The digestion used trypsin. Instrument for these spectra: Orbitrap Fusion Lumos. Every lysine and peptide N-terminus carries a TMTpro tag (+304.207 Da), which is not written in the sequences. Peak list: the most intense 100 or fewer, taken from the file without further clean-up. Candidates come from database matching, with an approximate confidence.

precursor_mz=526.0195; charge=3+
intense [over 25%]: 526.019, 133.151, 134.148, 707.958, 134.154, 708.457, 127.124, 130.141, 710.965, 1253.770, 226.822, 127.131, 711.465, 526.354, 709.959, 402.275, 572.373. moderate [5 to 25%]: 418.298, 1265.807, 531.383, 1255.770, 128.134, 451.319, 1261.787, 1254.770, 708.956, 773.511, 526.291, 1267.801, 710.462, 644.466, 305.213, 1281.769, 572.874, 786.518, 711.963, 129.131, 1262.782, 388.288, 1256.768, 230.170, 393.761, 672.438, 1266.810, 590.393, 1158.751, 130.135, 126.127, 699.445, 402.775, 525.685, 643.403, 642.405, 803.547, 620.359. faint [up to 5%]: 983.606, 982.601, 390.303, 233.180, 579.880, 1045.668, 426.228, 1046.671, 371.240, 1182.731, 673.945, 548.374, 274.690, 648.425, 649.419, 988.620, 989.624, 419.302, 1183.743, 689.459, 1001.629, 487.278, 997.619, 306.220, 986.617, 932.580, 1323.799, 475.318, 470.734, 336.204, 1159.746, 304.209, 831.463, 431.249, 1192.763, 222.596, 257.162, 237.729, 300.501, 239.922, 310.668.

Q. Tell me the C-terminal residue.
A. K = lysine.

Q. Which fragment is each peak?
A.
y1 451.319
y4 803.547
y4 2+ 402.275
y5 932.580
y6 1045.668
y7 1158.751
y7 2+ 579.880
b1 418.298
b2 531.383
b3 644.466
b4 773.511
y2-NH3 590.393
y3-NH3 689.459
y4-NH3 786.518
y4-NH3 2+ 393.761
a1 390.303
precursor 3+ 526.019
whole tag 305.213
reporter ion 126.127
reporter ion 127.124
reporter ion 127.131
reporter ion 128.134
reporter ion 129.131
reporter ion 130.135
reporter ion 130.141
reporter ion 133.151
reporter ion 134.148
reporter ion 134.154
whole tag 13C 306.220
y4 2+ 13C 402.775
b1 13C 419.302
precursor 3+ 13C 526.354
y6 13C 1046.671
y7 13C 1159.746

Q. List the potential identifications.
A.
#1 LIIEPVRK 99%

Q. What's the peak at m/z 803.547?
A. The ion y4 accounts for m/z 803.547: the last 4 residues (PVRK), charge 1+.

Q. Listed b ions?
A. b1, b2, b3 and b4.